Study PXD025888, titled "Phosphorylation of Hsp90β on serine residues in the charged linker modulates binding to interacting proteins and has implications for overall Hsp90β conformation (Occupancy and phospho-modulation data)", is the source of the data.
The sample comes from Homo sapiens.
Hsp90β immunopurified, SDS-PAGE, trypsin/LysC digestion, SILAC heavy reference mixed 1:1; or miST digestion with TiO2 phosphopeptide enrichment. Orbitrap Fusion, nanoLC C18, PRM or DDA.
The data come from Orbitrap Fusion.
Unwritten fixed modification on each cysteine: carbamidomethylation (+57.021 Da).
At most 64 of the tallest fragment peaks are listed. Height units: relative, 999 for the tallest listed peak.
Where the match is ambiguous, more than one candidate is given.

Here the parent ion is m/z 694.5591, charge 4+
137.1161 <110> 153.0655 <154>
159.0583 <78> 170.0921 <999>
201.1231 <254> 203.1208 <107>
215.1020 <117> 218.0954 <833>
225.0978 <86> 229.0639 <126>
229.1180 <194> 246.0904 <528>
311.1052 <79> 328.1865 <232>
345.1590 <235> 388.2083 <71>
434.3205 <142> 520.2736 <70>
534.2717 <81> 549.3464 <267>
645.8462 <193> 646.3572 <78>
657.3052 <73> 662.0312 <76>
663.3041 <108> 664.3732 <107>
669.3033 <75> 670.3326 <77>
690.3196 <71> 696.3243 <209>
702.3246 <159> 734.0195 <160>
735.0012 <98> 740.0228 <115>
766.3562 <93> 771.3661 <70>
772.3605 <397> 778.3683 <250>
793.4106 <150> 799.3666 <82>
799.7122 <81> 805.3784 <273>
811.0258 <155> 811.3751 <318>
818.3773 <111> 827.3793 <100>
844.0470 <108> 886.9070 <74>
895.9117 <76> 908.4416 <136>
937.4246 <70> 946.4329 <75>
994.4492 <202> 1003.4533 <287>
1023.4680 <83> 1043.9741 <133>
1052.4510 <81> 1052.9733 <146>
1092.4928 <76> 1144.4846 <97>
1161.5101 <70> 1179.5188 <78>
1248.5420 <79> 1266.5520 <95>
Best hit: NMVDLVNTHHLHSSS(ph)DDEDDR(+10)LK(+8)
How sure: fair
Runners-up: NMVDLVNTHHLHSS(ph)SDDEDDR(+10)LK(+8) - speculative; NMVDLVNTHHLHS(ph)SSDDEDDR(+10)LK(+8) - speculative
Protein's organism: Homo sapiens
Measured neutral mass: 2774.207 Da
Peak assignments, assuming the first:
137.1161 <110> [y1-H2O] 153.0655 <154> [unknown]
159.0583 <78> [unknown] 170.0921 <999> [unknown]
201.1231 <254> [DL-CO internal] 203.1208 <107> [unknown]
215.1020 <117> [VD internal] 218.0954 <833> [a2]
225.0978 <86> [HS internal] 229.0639 <126> [b2-NH3]
229.1180 <194> [DL internal] 246.0904 <528> [b2]
311.1052 <79> [unknown] 328.1865 <232> [VDL internal]
345.1590 <235> [b3] 388.2083 <71> [y6-H2O++]
434.3205 <142> [y3] 520.2736 <70> [unknown]
534.2717 <81> [unknown] 549.3464 <267> [y4]
645.8462 <193> [unknown] 646.3572 <78> [y5-H2O]
657.3052 <73> [unknown] 662.0312 <76> [unknown]
663.3041 <108> [unknown] 664.3732 <107> [y5]
669.3033 <75> [unknown] 670.3326 <77> [unknown]
690.3196 <71> [unknown] 696.3243 <209> [unknown]
702.3246 <159> [unknown] 734.0195 <160> [unknown]
735.0012 <98> [unknown] 740.0228 <115> [unknown]
766.3562 <93> [unknown] 771.3661 <70> [unknown]
772.3605 <397> [unknown] 778.3683 <250> [unknown]
793.4106 <150> [y6] 799.3666 <82> [unknown]
799.7122 <81> [unknown] 805.3784 <273> [unknown]
811.0258 <155> [y20+++] 811.3751 <318> [unknown]
818.3773 <111> [unknown] 827.3793 <100> [y14-H3PO4++]
844.0470 <108> [y21+++] 886.9070 <74> [unknown]
895.9117 <76> [y15-H3PO4++] 908.4416 <136> [y7]
937.4246 <70> [unknown] 946.4329 <75> [y16-H3PO4++]
994.4492 <202> [unknown] 1003.4533 <287> [y17-H3PO4++]
1023.4680 <83> [y8] 1043.9741 <133> [unknown]
1052.4510 <81> [y17++] 1052.9733 <146> [unknown]
1092.4928 <76> [y9-H3PO4] 1144.4846 <97> [unknown]
1161.5101 <70> [unknown] 1179.5188 <78> [y10-H3PO4]
1248.5420 <79> [unknown] 1266.5520 <95> [y11-H3PO4]